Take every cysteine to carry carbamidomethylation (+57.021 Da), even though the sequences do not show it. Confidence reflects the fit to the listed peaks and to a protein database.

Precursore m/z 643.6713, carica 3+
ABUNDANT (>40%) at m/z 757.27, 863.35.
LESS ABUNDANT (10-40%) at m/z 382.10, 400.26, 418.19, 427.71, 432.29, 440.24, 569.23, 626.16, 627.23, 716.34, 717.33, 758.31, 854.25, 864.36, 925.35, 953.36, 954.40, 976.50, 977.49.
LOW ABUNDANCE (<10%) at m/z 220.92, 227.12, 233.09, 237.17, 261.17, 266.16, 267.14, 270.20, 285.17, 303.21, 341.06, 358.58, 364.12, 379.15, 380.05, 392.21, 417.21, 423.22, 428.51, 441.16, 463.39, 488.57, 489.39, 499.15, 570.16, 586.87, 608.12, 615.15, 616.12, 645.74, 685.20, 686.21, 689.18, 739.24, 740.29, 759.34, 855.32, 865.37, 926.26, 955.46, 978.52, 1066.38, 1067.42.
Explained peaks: 303.21: y2 +KR, 440.24: y3 +H, 569.23: y4 +E, 716.34: y5 +F, 358.58: y5++, 863.35: y6 +F, 432.29: y6++, 976.50: y7 +L, 586.87: y9++ +PV, 757.27: b7, 379.15: b7++, 854.25: b8 +P, 427.71: b8++, 953.36: b9 +V, 1066.38: b10 +L, 423.22: y3-NH3, 739.24: b7-H2O, 570.16: y4 M+1, 717.33: y5 M+1, 758.31: b7 M+1, 855.32: b8 M+1, 864.36: y6 M+1, 954.40: b9 M+1, 977.49: y7 M+1
Best candidate: AAVRDEDPVLFFEHKR
Conf.: 99%
PTMs: none; Theoretical neutral mass: 1927.9904 Da; Precursor error: +0.8 ppm; Bonds covered: 8 of 15; Source protein: 2-oxoisovalerate dehydrogenase subunit beta (bfmBAB, P37941); Location: 160-175; Residues whose order the peaks leave open: A1-D7, K15-R16

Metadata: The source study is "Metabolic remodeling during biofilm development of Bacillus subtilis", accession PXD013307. The analysed material came from Bacillus subtilis subsp. subtilis NCIB 3610 = ATCC 6051 = DSM 10. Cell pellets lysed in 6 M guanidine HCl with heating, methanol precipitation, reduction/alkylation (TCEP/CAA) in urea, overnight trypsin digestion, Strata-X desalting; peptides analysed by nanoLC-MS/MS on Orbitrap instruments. Digest: trypsin. For these spectra the fragmentation method was HCD. Fragments were measured at unit resolution, so match them within 0.5 m/z.